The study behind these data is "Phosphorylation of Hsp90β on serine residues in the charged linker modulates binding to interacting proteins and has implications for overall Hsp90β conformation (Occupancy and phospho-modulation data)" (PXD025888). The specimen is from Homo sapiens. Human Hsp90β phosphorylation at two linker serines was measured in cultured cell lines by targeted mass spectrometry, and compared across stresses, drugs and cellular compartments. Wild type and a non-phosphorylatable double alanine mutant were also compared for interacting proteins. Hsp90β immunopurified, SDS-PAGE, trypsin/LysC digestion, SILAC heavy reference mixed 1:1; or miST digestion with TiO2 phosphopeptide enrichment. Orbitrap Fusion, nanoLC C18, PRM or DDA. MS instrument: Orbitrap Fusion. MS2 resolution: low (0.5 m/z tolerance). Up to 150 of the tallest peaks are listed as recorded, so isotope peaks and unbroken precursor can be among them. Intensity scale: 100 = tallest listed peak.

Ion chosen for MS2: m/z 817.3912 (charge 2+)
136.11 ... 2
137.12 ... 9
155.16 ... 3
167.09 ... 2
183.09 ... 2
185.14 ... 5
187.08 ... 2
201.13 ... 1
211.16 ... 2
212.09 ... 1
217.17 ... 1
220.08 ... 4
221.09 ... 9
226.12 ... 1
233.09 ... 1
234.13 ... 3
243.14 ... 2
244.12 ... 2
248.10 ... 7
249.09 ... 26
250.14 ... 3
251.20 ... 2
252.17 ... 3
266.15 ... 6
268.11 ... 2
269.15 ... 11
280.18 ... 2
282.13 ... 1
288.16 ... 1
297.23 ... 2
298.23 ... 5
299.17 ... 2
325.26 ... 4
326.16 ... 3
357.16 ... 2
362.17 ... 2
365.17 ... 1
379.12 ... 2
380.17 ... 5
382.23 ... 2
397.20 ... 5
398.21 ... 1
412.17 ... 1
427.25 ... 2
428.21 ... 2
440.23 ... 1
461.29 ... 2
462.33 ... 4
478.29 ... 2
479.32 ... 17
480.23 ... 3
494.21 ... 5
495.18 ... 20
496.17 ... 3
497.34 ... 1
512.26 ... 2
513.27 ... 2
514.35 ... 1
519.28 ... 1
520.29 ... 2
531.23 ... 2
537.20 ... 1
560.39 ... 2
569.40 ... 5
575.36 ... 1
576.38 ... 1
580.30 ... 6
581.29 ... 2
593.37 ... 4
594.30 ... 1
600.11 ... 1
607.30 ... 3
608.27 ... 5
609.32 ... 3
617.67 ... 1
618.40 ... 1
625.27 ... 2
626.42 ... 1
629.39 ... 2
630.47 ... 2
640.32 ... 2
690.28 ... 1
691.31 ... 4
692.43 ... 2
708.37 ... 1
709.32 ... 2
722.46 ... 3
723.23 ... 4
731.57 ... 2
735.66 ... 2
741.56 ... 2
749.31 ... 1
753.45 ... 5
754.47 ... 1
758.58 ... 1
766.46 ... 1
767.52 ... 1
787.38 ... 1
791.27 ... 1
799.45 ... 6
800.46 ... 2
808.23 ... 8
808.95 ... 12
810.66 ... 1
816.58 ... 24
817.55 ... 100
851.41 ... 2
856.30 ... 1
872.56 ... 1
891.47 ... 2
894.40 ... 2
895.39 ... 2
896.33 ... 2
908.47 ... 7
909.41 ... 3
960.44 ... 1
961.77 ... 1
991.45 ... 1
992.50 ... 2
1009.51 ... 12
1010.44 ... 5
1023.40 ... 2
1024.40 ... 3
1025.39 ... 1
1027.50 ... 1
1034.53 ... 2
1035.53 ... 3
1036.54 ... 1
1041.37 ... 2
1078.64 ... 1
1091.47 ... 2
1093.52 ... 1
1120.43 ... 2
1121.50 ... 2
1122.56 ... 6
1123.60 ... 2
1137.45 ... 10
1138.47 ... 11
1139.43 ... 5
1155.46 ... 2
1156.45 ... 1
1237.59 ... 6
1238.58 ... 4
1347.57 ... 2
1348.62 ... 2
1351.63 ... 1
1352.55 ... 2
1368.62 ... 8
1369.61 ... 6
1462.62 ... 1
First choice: QHMDITGEENPLNK(+8.01) 99%
Calculated monoisotopic mass: 1632.7657 Da | Precursor mass error: +1.3 ppm | Explained intensity: 48% | Measured neutral mass: 1632.768 Da
Labelled peaks: 155.16 y1; 269.15 y2; 382.23 y3; 479.32 y4; 593.37 y5; 722.46 y6; 851.41 y7; 908.47 y8; 1009.51 y9; 1122.56 y10; 1237.59 y11; 1368.62 y12; 753.45 y13^2; 266.15 b2; 397.20 b3; 512.26 b4; 625.27 b5; 1041.37 b9; 1155.46 b10; 137.12 y1-H2O; 252.17 y2-NH3; 461.29 y4-H2O; 462.33 y4-NH3; 575.36 y5-H2O; 576.38 y5-NH3; 891.47 y8-NH3; 991.45 y9-H2O; 992.50 y9-NH3; 1351.63 y12-NH3; 248.10 b2-H2O; 249.09 b2-NH3; 379.12 b3-H2O; 380.17 b3-NH3; 494.21 b4-H2O; 495.18 b4-NH3; 607.30 b5-H2O; 608.27 b5-NH3; 708.37 b6-H2O; 709.32 b6-NH3; 894.40 b8-H2O; 895.39 b8-NH3; 1023.40 b9-H2O; 1024.40 b9-NH3; 1137.45 b10-H2O; 1138.47 b10-NH3; 1347.57 b12-H2O; 1462.62 b13-NH3; 808.23 precursor-H2O^2; 398.21 b3+i; 480.23 y4+i; 496.17 b4-NH3+i; 594.30 y5+i; 609.32 b5-NH3+i; 896.33 b8-NH3+i; 909.41 y8+i; 1010.44 y9+i; 1025.39 b9-NH3+i; 1123.60 y10+i; 1139.43 b10-NH3+i; 1156.45 b10+i; 1238.58 y11+i; 1369.61 y12+i